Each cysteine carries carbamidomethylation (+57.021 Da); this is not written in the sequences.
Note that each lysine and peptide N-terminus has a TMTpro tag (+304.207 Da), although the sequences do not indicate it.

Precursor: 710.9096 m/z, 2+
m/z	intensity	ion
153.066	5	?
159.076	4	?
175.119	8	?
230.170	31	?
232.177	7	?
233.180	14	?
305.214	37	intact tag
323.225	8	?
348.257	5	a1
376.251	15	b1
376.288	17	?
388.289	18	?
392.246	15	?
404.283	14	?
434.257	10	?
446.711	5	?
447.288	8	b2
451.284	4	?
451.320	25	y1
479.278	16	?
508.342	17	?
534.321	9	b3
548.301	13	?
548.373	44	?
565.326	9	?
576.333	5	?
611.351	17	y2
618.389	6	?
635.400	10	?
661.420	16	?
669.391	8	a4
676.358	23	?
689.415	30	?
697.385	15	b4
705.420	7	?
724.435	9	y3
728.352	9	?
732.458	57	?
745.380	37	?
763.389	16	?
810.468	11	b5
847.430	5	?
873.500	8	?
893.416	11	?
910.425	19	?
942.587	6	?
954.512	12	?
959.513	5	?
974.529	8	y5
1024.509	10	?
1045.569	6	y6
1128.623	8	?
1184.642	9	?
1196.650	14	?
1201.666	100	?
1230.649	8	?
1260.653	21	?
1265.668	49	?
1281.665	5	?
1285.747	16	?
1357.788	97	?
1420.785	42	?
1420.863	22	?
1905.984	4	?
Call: AASYICK - 0.90
Modifications: only the fixed ones
Molecular formula: C51[13C]14H107N11[15N]4O17S
Theoretical neutral mass: 1419.8041 Da
Error: +0.4 ppm
Explained intensity: 16%
Bond coverage: 6 of 6
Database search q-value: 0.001
Source protein: N-acylneuraminate cytidylyltransferase (CMAS, A0A9F2R5W6)
Protein's organism: Python bivittatus
Residues the ladder does not order: none

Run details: This sample is of Python bivittatus origin. Recorded for this sample: material: heart ventricle tissue; mixed: pooled feeding timepoints (TMT multiplex). Proteolysis was carried out with trypsin. Measured on Q Exactive HF-X. Multiply charged fragments may be listed at their singly charged m/z, since the data were charge-deconvoluted.